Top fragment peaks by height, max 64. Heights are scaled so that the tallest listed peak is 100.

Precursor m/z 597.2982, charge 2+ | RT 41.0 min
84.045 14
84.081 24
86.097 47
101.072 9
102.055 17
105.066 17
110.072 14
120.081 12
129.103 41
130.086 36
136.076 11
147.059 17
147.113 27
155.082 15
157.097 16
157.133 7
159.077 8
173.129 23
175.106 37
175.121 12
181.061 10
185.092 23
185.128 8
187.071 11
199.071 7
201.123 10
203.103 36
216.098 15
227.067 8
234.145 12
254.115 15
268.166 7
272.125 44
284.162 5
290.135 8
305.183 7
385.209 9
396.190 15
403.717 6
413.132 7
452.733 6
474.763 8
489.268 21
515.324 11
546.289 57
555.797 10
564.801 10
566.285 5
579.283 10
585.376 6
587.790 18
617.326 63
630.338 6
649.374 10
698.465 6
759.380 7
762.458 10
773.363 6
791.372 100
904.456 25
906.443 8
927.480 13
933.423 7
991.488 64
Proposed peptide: TTSLC[+71.0371]AGPSASK
Match probability: 90%
Modifications: propionamide on C5
Molecular formula: C48H84N14O19S
Error: +5.1 ppm
Explained intensity: 66%
From protein: Kanadaptin (SLC4A1AP, Q9BWU0)
Residues whose order the peaks leave open: P8-S9
Annotated peaks:
- 147.113: y1
- 234.145: y2
- 305.183: y3
- 489.268: y5
- 546.289: y6
- 617.326: y7
- 791.372: y8
- 396.190: y8^2
- 904.456: y9
- 452.733: y9^2
- 991.488: y10
- 203.103: b2
- 290.135: b3
- 129.103: y1-H2O
- 130.086: y1-NH3
- 773.363: y8-H2O
- 185.092: b2-H2O
- 272.125: b3-H2O
- 385.209: b4-H2O
- 175.106: a2
- 155.082: internal GP
- 159.077: internal SA
- 173.129: internal SL-CO
- 201.123: internal SL
- 84.081: K-NH3 immonium
- 86.097: L/I immonium

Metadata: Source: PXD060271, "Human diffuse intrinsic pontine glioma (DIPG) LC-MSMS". Sample origin: Homo sapiens. Enzymatic digestion was performed using trypsin. Fragmentation: HCD; instrument: Q Exactive HF.